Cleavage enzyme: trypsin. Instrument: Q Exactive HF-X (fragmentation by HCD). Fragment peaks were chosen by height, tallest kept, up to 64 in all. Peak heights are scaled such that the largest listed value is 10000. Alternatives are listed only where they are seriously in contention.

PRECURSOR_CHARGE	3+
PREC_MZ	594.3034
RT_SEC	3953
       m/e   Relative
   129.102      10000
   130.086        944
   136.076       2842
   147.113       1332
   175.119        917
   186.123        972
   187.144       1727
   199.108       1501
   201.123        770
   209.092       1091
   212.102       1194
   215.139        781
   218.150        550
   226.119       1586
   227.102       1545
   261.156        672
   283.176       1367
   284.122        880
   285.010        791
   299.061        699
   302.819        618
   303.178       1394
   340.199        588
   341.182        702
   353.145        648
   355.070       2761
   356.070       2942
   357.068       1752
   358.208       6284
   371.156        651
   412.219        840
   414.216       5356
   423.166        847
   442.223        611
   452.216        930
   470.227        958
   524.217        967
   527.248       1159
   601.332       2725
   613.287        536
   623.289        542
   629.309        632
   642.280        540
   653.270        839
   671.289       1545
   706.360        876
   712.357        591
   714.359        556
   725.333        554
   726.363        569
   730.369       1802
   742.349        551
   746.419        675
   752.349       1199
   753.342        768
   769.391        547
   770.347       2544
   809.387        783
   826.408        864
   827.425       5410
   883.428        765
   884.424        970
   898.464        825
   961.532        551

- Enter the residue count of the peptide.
  Residues: 16.

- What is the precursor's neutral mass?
  The neutral mass is 1779.888 Da, from (m/z − 1.00728) × 3.

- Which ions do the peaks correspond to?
  m/z 147.113: y1
m/z 261.156: y2
m/z 358.208: y3
m/z 601.332: y6
m/z 730.369: y7
m/z 827.425: y8
m/z 414.216: y8++
m/z 898.464: y9
m/z 423.166: b3
m/z 524.217: b4
m/z 671.289: b5
m/z 770.347: b6
m/z 883.428: b7
m/z 129.102: y1-H2O
m/z 130.086: y1-NH3
m/z 340.199: y3-H2O
m/z 341.182: y3-NH3
m/z 712.357: y7-H2O
m/z 653.270: b5-H2O
m/z 706.360: b6-CH4SO
m/z 752.349: b6-H2O
m/z 284.122: internal-PEG
m/z 371.156: internal-PEGS
m/z 470.227: internal-PEGSV

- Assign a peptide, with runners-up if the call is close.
  FM(+15.99)QTFVLAPEGSVPNK (high, 99%)